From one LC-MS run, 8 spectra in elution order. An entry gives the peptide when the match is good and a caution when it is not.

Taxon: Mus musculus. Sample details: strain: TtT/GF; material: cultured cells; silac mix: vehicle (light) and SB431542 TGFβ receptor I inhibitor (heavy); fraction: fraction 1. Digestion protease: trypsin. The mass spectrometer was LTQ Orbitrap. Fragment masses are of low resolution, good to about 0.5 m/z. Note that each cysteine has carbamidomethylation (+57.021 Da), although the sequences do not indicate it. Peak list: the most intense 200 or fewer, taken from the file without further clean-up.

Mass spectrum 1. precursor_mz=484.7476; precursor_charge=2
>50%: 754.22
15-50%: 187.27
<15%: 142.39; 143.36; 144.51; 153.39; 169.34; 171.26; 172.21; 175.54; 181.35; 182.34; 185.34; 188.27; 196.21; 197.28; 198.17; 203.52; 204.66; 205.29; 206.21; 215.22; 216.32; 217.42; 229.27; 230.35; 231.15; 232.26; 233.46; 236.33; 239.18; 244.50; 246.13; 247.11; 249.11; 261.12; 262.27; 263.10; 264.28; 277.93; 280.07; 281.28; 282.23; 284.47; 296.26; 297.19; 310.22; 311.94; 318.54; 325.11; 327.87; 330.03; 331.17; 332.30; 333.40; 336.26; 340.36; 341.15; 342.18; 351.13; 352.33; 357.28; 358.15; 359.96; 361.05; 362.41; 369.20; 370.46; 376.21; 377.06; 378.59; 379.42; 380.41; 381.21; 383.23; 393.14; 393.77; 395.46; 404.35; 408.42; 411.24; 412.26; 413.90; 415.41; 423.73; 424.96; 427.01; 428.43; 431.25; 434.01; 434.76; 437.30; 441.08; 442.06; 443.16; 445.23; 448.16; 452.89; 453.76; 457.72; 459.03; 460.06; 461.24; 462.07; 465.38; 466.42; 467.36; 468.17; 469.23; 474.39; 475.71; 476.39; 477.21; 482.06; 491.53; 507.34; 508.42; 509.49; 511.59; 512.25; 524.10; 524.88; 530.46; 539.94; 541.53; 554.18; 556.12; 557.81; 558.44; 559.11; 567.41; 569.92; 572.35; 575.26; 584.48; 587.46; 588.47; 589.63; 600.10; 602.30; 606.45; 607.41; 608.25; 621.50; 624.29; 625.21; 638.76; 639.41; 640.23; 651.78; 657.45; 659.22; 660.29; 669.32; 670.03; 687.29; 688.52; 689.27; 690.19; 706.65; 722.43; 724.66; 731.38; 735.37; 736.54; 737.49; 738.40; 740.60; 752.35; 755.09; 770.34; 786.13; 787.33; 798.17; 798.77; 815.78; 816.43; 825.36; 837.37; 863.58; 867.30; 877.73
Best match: TIDDLEEK(+6)
Conf.: medium
Alternative assignments: none close
Neutral mass: 967.481 Da
Peak assignments: y5 at 639.41, y6 at 754.22, b2 at 215.22, a2 at 187.27, p-H2O(2+) at 475.71, y5 iso1 at 640.23, y6 iso1 at 755.09

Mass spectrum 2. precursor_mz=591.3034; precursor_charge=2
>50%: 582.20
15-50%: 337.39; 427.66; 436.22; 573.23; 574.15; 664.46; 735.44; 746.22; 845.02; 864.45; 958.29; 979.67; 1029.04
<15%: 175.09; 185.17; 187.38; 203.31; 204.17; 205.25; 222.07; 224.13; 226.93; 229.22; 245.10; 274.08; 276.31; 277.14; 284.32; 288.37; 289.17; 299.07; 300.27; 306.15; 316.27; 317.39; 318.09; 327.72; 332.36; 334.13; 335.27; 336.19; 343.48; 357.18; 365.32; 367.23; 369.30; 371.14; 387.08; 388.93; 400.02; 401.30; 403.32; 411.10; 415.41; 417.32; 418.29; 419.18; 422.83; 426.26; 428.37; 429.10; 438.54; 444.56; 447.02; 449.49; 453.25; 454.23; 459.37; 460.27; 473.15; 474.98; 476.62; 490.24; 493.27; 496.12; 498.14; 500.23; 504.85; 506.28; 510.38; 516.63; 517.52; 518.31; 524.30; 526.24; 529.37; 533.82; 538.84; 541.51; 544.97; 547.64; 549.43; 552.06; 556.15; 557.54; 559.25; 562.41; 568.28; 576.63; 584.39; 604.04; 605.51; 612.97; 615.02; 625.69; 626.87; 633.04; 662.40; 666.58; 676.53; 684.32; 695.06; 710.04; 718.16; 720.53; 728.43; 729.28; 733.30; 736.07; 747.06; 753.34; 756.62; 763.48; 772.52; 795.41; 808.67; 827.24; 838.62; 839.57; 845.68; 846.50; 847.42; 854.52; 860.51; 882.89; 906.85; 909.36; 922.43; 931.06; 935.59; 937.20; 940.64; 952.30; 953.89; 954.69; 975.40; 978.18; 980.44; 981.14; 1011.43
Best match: DSDEADLVLAK(+6)
Conf.: high
Alternative assignments: none close
Molecular formula: C43[13C]6H82N12O21
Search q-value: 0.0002
Neutral mass: 1180.592 Da
Peak assignments: y2 at 224.13, y3 at 337.39, y4 at 436.22, y5 at 549.43, y6 at 664.46, y7 at 735.44, y8 at 864.45, y9 at 979.67, b3 at 318.09, b6 at 633.04, b7 at 746.22, b9 at 958.29, b4-H2O at 429.10, b6-H2O at 615.02, b8-H2O at 827.24, b10-H2O at 1011.43, a2 at 175.09, p-H2O(2+) at 582.20, b7 iso1 at 747.06

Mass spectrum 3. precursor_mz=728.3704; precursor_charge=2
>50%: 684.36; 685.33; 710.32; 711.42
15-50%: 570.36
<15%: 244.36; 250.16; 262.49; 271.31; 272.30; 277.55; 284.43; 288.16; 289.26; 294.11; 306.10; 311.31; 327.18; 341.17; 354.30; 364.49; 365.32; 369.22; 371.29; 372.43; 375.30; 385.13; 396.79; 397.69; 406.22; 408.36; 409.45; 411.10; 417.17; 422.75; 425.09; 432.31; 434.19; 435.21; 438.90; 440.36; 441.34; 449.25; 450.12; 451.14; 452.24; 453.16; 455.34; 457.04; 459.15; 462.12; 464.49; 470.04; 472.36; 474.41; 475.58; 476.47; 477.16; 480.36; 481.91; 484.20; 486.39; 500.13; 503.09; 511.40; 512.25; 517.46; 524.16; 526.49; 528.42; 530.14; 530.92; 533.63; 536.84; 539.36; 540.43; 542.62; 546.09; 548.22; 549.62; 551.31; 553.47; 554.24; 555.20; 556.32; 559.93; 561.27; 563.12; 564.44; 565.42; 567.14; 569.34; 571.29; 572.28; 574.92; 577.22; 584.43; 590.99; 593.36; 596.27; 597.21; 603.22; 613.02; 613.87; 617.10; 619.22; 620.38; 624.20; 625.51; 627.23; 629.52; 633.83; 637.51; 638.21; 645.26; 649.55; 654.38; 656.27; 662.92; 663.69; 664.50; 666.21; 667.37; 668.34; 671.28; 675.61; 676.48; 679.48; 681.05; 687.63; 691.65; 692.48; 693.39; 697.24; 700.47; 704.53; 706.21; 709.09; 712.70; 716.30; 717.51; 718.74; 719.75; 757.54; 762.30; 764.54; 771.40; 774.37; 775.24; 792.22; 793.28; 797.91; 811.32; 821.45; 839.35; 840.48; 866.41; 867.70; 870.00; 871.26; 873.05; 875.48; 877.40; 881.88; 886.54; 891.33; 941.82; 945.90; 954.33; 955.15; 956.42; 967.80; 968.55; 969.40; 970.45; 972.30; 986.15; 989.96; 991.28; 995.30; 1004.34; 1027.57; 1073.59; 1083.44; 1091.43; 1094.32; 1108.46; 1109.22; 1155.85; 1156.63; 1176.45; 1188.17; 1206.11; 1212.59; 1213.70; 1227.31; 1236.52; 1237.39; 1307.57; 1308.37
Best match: EVAEAYEVLSDPK(+6)
Conf.: fairly high
Alternative assignments: none close
Molecular formula: C58[13C]6H100N14O24
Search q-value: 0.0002
Neutral mass: 1454.726 Da
Peak assignments: y2 at 250.16, y3 at 365.32, y4 at 452.24, y5 at 565.42, y8 at 956.42, y9 at 1027.57, b8 at 891.33, b9 at 1004.34, b10 at 1091.43, y4 iso1 at 453.16

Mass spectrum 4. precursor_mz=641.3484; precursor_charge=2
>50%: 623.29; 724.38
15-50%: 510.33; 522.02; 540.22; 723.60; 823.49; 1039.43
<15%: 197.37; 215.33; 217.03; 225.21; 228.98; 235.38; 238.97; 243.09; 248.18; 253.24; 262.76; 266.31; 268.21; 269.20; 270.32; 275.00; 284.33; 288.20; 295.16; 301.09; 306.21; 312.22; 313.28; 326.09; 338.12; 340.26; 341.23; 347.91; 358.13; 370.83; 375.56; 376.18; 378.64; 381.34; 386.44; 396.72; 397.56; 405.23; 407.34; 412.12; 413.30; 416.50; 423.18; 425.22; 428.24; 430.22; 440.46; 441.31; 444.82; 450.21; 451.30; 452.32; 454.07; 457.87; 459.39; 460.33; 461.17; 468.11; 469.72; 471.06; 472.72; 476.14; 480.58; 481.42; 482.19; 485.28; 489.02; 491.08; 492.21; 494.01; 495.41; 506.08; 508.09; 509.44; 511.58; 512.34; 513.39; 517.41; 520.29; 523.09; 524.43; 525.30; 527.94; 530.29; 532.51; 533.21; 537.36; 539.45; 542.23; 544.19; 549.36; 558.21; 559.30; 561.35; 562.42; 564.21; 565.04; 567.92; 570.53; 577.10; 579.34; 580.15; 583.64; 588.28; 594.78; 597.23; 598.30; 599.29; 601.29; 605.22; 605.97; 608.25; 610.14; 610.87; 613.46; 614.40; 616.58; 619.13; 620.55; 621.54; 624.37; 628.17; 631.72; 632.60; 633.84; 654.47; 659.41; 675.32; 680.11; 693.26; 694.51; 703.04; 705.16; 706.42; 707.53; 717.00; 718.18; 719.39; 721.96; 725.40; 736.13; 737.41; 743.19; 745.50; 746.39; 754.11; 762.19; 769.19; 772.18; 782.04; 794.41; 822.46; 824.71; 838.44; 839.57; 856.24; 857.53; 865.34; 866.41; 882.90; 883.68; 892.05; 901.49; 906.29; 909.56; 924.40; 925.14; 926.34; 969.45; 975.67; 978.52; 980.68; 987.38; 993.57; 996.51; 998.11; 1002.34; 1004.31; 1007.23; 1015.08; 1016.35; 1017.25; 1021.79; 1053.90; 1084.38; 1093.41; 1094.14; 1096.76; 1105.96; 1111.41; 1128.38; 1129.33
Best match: ELDTVTLEDIK(+6)
Conf.: high
Alternative assignments: none close
Molecular formula: C49[13C]6H94N12O22
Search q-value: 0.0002
Neutral mass: 1280.682 Da
Peak assignments: y2 at 266.31, y3 at 381.34, y4 at 510.33, y5 at 623.29, y6 at 724.38, y7 at 823.49, y8 at 924.40, y9 at 1039.43, y9(2+) at 520.29, b5 at 558.21, b10 at 1129.33, y5-H2O at 605.22, y6-H2O at 706.42, b2-H2O at 225.21, b3-H2O at 340.26, b4-H2O at 441.31, b5-H2O at 540.22, b10-H2O at 1111.41, a5 at 530.29, b5 iso1 at 559.30, y5 iso1 at 624.37, y6-H2O iso1 at 707.53, y6 iso1 at 725.40

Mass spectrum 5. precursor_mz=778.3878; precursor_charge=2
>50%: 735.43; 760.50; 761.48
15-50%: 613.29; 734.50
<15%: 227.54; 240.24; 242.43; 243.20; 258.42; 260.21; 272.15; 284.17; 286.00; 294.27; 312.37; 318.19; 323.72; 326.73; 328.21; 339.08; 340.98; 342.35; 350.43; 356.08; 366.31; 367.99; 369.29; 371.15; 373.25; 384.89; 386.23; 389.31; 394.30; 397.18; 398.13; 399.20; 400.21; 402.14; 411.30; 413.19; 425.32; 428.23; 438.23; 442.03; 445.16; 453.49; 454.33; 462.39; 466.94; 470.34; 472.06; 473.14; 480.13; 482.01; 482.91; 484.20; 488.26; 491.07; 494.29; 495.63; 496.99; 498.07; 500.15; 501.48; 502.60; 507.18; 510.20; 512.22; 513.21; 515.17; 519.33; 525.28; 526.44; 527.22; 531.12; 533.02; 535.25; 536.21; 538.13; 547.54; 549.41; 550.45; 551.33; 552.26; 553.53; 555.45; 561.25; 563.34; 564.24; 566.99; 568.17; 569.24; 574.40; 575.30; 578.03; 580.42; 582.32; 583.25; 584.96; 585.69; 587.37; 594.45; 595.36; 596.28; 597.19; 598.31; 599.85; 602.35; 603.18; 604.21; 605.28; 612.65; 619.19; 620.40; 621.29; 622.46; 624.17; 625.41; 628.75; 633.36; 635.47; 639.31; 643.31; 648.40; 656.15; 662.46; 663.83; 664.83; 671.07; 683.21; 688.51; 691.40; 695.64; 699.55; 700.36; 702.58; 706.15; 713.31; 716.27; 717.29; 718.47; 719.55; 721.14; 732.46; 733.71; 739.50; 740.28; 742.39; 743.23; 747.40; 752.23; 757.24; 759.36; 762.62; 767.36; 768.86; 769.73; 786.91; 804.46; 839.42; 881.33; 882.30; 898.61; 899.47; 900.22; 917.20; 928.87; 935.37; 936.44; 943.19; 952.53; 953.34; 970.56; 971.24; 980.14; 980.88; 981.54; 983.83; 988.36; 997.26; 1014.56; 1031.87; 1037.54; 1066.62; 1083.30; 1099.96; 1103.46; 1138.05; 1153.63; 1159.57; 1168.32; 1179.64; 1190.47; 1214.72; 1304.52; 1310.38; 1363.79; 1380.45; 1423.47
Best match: DISSSLNSLADSNAR(+6)
Conf.: high
Alternative assignments: none close
Molecular formula: C55[13C]6H104N20O27
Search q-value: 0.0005
Neutral mass: 1554.761 Da
Peak assignments: y5 at 568.17, y6 at 639.31, y8 at 839.42, y9 at 953.34, y10 at 1066.62, b13 at 1304.52, b5-H2O at 472.06, b9-H2O at 899.47, b10-H2O at 970.56, y5 iso1 at 569.24

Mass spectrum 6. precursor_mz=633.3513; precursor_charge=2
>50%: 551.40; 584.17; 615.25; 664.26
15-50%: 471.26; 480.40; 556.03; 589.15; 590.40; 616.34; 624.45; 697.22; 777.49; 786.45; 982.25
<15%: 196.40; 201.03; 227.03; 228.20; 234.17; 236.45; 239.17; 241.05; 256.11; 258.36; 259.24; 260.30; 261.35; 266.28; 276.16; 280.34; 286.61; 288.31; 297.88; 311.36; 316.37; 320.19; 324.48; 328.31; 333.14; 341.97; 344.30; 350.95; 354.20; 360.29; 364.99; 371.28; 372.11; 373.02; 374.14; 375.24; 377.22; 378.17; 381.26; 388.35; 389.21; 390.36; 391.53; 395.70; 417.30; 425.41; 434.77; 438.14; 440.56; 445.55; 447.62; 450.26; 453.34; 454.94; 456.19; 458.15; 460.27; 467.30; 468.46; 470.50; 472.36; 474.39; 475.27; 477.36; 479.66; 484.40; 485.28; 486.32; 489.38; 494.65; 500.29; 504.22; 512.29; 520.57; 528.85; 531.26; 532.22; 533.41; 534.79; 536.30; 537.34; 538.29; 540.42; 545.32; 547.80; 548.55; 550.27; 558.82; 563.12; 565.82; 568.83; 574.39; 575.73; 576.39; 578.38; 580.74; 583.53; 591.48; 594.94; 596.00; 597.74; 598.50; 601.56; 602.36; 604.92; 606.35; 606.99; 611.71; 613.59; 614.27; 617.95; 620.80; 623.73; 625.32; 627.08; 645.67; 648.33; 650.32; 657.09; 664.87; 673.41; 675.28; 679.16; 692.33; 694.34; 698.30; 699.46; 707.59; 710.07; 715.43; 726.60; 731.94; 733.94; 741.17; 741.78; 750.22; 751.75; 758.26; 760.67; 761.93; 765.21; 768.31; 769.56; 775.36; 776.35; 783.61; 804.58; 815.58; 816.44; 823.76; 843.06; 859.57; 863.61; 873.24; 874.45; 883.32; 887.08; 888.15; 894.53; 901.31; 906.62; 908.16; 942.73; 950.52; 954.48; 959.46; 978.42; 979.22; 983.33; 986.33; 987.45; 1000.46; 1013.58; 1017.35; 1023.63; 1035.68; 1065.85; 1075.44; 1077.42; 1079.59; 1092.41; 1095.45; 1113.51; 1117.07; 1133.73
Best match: ETEEILADVLK(+6)
Conf.: high
Alternative assignments: none close
Molecular formula: C49[13C]6H94N12O21
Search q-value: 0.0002
Neutral mass: 1264.688 Da
Peak assignments: y2 at 266.28, y4 at 480.40, y5 at 551.40, y7 at 777.49, y8 at 906.62, y9 at 1035.68, b6 at 715.43, b7 at 786.45, b9 at 1000.46, y5-H2O at 533.41, b4-H2O at 471.26, p-H2O(2+) at 624.45, b4-H2O iso1 at 472.36

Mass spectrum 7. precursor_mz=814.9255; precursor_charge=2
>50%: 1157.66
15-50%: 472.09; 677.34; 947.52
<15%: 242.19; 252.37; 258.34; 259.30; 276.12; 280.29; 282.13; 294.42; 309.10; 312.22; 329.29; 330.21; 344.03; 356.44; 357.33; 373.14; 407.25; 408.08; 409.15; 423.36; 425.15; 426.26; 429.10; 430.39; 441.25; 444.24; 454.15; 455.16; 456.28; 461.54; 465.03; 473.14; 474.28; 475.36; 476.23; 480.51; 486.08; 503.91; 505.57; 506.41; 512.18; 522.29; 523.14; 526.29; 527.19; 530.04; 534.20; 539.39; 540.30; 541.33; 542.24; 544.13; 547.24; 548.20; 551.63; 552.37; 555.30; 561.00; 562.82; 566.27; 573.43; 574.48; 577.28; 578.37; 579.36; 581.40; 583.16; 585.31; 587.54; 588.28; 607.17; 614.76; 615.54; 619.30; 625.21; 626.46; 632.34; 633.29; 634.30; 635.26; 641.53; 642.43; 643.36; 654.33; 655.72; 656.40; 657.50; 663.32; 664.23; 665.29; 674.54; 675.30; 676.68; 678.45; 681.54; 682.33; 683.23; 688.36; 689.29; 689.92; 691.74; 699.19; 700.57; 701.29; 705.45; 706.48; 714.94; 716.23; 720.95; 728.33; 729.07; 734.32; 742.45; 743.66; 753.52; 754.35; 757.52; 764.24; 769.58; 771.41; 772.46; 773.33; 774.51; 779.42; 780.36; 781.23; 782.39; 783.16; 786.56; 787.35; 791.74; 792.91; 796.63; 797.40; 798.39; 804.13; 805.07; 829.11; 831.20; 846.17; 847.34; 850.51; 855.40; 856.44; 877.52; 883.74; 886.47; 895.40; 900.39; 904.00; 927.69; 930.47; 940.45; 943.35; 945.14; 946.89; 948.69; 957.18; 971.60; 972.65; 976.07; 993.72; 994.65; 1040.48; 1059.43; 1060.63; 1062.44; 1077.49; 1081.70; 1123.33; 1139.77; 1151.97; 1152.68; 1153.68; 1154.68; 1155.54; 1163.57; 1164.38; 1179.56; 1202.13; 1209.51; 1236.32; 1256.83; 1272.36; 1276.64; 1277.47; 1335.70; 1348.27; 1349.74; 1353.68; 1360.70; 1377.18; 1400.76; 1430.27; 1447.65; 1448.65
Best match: DCPVPLPGDGDLLVR(+6)
Conf.: high
Alternative assignments: none close
Molecular formula: C64[13C]6H115N19O23S
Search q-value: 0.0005
Neutral mass: 1627.836 Da
Peak assignments: y6 at 678.45, y9 at 947.52, y11 at 1157.66, y11(2+) at 579.36, y13 at 1353.68, y13(2+) at 677.34, y14(2+) at 757.52, b2 at 276.12, b4 at 472.09, b6 at 682.33, b14 at 1448.65, b4-H2O at 454.15, b4-H2O iso1 at 455.16, b4 iso1 at 473.14, b6 iso1 at 683.23, y9 iso1 at 948.69

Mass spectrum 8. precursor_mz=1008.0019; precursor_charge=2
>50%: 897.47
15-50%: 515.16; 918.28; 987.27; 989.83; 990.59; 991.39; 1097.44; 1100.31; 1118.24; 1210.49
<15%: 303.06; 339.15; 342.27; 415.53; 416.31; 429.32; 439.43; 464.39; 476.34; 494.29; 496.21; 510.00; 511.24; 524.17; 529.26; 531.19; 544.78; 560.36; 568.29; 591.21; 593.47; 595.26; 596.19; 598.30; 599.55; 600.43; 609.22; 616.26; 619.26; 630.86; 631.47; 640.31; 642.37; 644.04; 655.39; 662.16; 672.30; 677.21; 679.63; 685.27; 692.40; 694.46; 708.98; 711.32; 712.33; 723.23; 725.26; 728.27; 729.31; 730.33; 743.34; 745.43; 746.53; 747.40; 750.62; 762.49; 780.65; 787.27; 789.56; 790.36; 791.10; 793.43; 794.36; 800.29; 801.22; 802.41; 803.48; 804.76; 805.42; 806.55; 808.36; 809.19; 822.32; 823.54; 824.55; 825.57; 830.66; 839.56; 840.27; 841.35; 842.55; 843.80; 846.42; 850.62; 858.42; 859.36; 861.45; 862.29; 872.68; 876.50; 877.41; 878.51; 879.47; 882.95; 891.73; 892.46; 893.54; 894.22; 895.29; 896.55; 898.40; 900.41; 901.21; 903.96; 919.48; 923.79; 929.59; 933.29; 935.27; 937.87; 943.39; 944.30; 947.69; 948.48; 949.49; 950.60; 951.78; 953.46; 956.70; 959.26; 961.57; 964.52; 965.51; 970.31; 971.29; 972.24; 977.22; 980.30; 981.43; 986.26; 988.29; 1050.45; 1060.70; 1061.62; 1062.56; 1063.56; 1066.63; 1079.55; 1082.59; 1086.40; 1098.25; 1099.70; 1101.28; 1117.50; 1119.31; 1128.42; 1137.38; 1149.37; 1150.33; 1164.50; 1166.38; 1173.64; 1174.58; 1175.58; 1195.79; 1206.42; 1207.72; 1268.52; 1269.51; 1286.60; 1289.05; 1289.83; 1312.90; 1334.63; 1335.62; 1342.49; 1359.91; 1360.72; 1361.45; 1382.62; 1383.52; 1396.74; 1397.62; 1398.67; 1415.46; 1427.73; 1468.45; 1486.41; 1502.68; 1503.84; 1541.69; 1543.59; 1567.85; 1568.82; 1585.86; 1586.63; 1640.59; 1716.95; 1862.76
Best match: DIQDFWISLPGTLCSEK(+6)
Conf.: high
Alternative assignments: none close
Molecular formula: C84[13C]6H137N21O29S
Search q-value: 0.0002
Neutral mass: 2013.989 Da
Peak assignments: y6 at 743.34, y7 at 800.29, y8 at 897.47, y10 at 1097.44, y11 at 1210.49, y12 at 1396.74, y13 at 1543.59, b5 at 619.26, b7 at 918.28, b9 at 1118.24, b16 at 1862.76, b6-H2O at 787.27, b7-H2O at 900.41, b7-NH3 at 901.21, b8-H2O at 987.27, b9-H2O at 1100.31, y8 iso1 at 898.40, y10 iso1 at 1098.25, b9 iso1 at 1119.31, y12 iso1 at 1397.62